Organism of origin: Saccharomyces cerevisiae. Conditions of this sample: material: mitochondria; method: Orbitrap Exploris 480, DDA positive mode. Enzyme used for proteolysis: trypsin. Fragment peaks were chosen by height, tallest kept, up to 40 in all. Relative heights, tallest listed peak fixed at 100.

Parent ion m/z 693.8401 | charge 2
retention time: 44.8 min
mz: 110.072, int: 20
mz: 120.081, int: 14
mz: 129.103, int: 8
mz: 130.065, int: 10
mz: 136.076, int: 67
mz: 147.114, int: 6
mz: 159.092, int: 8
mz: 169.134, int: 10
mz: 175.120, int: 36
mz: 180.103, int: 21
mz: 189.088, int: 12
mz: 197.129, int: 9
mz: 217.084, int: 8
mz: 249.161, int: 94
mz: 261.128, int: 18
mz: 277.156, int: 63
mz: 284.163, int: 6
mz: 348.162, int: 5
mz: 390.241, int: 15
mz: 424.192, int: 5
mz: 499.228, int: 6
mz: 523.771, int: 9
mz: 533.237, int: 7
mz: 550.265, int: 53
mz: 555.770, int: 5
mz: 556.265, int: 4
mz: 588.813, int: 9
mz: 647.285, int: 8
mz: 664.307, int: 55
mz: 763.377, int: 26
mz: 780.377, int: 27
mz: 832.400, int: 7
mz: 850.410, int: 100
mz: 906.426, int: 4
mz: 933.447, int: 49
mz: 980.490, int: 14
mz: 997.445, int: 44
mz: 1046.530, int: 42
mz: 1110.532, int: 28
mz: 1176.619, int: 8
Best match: LYLM(ox)SVNPYDR, high
Molecular formula: C62H95N15O19S
Calculated monoisotopic mass: 1385.6649 Da
Precursor error: +0.5 ppm
Share of listed intensity explained: 79%
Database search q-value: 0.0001
Peaks accounted for:
175.12 y1
550.27 y4
664.31 y5
763.38 y6
850.41 y7
997.45 y8
499.23 y8²⁺
1110.53 y9
555.77 y9²⁺
277.16 b2
390.24 b3
533.24 y4-NH3
647.29 y5-NH3
832.40 y7-H2O
933.45 y8-CH4SO
1046.53 y9-CH4SO
523.77 y9-CH4SO²⁺
249.16 a2
261.13 int. LM(ox)
348.16 int. LM(ox)S
424.19 int. YLM(ox)
136.08 Imm-Y